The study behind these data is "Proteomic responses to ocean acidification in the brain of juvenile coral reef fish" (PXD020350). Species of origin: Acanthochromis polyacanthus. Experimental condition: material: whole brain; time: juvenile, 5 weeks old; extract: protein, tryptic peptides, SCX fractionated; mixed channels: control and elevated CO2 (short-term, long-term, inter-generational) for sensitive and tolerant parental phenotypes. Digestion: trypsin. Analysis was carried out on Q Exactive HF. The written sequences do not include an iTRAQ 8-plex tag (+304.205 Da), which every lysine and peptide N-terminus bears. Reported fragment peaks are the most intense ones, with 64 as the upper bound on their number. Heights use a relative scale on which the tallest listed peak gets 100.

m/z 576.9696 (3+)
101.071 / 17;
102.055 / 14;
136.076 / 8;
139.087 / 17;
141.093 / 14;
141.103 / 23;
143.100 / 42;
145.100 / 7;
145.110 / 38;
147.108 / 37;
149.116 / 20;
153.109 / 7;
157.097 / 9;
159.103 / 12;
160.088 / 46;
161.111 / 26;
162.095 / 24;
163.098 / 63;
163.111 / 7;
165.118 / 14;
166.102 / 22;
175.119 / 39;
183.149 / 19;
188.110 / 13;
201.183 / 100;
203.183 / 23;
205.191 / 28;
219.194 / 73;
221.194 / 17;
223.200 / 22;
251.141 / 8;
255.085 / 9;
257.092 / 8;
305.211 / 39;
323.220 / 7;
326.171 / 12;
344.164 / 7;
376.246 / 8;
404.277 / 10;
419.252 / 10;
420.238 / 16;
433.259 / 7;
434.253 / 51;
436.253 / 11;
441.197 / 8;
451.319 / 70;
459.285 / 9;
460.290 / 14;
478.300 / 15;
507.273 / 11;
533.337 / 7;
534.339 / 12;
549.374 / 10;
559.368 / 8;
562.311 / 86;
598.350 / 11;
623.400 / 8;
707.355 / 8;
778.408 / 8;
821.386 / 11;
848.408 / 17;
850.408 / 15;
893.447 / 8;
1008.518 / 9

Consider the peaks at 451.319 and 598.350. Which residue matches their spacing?
Between the peaks lies a gap of 147.031, matching methionine (M) with oxidation, for which the residue mass is 147.035.

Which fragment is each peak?
451.32 is y1 +K | 598.35 is y2 +M(ox) | 434.25 is b1 +E | 562.31 is b2 +Q | 893.45 is y5-CH4SO | 101.07 is imm. Q | 102.06 is imm. E | 305.21 is cleaved tag

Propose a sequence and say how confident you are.
EQPLDDEM(ox)K
Chance of being right: 99%
Runners-up: none

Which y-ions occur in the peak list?
y1 and y2.

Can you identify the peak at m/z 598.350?
Assignment for m/z 598.350: y2, i.e. the last 2 residues (MK), charge 1+.

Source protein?
Sodium/potassium-transporting ATPase subunit alpha (A0A3Q1FJ71), residues 459 to 467.